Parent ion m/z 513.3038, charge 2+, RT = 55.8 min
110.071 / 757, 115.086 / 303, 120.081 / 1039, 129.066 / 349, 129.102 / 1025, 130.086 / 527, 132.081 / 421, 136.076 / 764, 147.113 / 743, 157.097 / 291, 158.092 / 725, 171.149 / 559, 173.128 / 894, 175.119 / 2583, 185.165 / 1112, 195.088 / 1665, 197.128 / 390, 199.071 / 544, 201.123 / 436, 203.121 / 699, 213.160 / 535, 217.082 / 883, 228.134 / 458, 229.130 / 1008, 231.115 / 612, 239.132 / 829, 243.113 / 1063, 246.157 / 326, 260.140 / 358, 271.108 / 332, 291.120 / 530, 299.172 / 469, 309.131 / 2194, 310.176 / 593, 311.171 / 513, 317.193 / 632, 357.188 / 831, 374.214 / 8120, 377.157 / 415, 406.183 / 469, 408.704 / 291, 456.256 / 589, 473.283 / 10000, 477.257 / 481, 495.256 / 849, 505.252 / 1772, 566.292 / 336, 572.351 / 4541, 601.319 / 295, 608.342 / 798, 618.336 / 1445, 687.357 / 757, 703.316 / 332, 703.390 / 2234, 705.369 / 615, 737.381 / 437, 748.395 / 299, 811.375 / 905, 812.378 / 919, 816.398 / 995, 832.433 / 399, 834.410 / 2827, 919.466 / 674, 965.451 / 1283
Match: SLDHLISLK
Conf.: good
Mods: none | Formula: C46H80N12O14 | Calculated mass: 1024.5917 Da | Error: +1.3 ppm | Neutral mass: 1024.593 Da
Identified fragments:
* 129.10 = y1-H2O
* 173.13 = a2
* 110.07 = Imm-H
* 147.11 = y1
* 130.09 = y1-NH3
* 201.12 = b2
* 566.29 = b5
* 748.40 = b7-H2O

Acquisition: Peptides were produced with trypsin as the protease. MS/MS on Orbitrap Exploris 480, fragmentation by HCD.